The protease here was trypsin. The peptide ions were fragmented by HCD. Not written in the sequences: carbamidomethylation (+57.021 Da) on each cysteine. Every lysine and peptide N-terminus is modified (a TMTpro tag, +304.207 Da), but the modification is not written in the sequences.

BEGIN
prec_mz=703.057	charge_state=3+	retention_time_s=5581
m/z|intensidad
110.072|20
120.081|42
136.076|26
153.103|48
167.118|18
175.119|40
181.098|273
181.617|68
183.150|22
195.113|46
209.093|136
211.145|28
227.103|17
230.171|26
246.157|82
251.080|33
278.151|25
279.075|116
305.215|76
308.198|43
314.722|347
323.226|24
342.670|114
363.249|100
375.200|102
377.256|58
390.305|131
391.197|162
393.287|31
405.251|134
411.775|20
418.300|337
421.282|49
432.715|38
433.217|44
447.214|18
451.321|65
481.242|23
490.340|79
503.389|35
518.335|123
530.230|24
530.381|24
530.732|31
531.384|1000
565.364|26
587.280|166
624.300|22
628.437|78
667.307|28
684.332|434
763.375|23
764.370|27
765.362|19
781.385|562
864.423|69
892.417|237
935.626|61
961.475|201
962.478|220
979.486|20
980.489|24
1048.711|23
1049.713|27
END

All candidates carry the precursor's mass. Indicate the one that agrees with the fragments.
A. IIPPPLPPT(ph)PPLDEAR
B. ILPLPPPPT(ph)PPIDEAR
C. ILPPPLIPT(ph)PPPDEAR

Best fit: C

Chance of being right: 99%
What each peak is: y1 +R (175.119); y2 +A (246.157); y3 +E (375.200); y5 +PD (587.280); y6 +P (684.332); y6^2 (342.670); y7 +P (781.385); y7^2 (391.197); y9^2 +PT(ph) (530.230); b1 +I (418.300); b2 +L (531.384); b3 +P (628.437); b6 +PPL (935.626); b7 +I (1048.711); y6-NH3 (667.307); y7-H2O (763.375); y8-H3PO4 (864.423); y8-H3PO4^2 (432.715); y9-H3PO4 (961.475); y9-H3PO4^2 (481.242); a1 (390.305); a2 (503.389); internal-PP-CO (167.118); internal-LP-CO (183.150); internal-PP (195.113); internal-LP (211.145); internal-PT(ph)-CO (251.080); internal-PT(ph) (279.075); internal-LPP (308.198); internal-LPPP (405.251); internal-PPLI (421.282); internal-PPPLI (518.335); intact tag (305.215); y9^2 isotope (530.732); y9-H3PO4 isotope (962.478); b7 isotope (1049.713)